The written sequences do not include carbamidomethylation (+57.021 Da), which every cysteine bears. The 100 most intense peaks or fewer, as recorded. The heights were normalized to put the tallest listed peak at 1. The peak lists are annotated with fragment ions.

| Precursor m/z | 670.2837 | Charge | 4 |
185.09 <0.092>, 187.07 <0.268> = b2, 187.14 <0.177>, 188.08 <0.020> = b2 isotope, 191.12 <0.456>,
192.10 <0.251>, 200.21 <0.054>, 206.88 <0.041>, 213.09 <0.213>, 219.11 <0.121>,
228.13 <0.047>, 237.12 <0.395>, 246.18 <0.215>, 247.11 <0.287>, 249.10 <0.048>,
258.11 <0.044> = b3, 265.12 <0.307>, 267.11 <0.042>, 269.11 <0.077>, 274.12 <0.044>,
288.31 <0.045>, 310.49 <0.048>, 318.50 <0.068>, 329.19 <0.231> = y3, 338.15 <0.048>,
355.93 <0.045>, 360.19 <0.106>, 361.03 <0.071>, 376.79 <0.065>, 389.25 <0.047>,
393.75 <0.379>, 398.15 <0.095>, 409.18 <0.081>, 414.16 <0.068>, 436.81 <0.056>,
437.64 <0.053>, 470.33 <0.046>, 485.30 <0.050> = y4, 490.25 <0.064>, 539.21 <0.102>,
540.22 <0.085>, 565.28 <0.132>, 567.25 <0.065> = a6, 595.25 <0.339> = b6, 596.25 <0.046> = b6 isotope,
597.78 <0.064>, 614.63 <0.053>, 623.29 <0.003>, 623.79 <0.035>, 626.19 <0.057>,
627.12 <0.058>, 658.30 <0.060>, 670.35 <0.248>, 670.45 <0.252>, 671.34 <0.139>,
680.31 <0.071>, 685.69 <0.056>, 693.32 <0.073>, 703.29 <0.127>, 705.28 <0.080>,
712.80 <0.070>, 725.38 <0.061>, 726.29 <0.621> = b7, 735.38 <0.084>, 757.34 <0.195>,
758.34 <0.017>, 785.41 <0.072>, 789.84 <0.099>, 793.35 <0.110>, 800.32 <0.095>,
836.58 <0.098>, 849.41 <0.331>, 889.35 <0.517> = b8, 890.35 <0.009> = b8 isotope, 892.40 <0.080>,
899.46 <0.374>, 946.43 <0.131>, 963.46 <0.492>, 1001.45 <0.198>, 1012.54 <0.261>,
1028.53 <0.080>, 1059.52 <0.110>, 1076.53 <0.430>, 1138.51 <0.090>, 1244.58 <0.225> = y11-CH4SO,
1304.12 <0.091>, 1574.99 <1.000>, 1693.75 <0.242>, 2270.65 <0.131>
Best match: ADAAEHMYPDGPDDNGNM[+15.9949]FERPGR
Reliability: 90%
Lower-ranked matches: none close
PTMs: oxidation on M18; Molecular formula: C110H160N34O41S2; Bond coverage: 7 of 23; From protein: Cytochrome C1, putative (G4LZ24); Protein positions: 113-136; Organism: Schistosoma mansoni; Precursor neutral mass: 2677.106 Da

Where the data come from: Sample source (organism): Schistosoma mansoni. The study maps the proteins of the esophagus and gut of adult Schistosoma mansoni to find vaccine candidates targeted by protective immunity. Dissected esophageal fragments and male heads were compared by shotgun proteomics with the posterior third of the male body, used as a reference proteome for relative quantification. Conditions of this sample: material: esophageal fragment; time: adult, 45 days after mouse infection. For digestion, trypsin was used.